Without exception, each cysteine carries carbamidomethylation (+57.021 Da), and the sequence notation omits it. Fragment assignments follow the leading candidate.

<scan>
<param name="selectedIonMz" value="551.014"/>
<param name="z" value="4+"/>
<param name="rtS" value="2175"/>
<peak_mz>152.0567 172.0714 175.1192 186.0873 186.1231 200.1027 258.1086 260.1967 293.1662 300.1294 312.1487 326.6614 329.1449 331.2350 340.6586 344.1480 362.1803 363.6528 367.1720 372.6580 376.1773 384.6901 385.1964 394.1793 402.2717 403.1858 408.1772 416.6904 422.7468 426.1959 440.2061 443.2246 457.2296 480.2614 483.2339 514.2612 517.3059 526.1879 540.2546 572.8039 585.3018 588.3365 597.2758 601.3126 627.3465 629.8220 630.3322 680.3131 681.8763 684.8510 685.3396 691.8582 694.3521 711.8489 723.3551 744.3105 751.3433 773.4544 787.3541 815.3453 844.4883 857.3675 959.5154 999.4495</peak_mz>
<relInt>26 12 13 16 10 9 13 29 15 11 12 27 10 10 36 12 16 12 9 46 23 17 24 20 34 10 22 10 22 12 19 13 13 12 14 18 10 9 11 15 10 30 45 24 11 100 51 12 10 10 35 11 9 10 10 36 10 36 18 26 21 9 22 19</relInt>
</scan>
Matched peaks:
172.07,b3
186.09,QG internal
186.12,GK internal
200.10,AQ internal
258.11,ADA internal
260.20,y2
300.13,QGGG internal
329.14,ADAA internal
331.24,y3
363.65,b8-H2O 2+
372.66,b8 2+
385.20,b5
402.27,y4
408.18,b9 2+
422.75,y9 2+
480.26,y10 2+
572.80,y12 2+
588.34,y6
597.28,b7
601.31,y13 2+
629.82,y14 2+
680.31,b8-CH4SO
684.85,y15-H2O 2+
685.34,y15-NH3 2+
744.31,b8
751.34,b9-CH4SO
773.45,y8
787.35,a9
815.35,b9
844.49,y9
959.52,y10
Suggested sequence: GGGGRPDM[Oxidation]AQGGGQDAGKADAAIK, probability 99%
Chemical formula: C87H145N31O34S
Explained intensity: 59%
Backbone bonds with an ion: 15 of 23
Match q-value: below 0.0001
Source protein: Alanine--tRNA ligase (alaS, Q5LRU1)
Protein's organism: Ruegeria pomeroyi
Observed mass: 2200.027 Da
Residues whose order the peaks leave open: G4-R5, P6-D7, G13-Q14, G17-K18, A19-D20, I23-K24

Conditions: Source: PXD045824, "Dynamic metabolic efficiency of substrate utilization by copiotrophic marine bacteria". Organisms in this study: Alteromonas macleodii and Ruegeria pomeroyi DSS-3. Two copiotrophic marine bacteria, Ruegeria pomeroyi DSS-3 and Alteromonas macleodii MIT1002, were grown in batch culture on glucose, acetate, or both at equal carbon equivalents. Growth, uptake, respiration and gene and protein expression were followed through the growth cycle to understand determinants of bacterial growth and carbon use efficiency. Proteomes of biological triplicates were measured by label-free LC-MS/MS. Protein extracts, tryptic digest; trap and C18 Reprosil-Gold nanoLC column, 190 min formic acid/acetonitrile gradient; Orbitrap Fusion, orbitrap MS1 at 240000 resolution, data-dependent ion-trap MS/MS, label-free. Proteins were digested with trypsin. Which instrument? Orbitrap Fusion.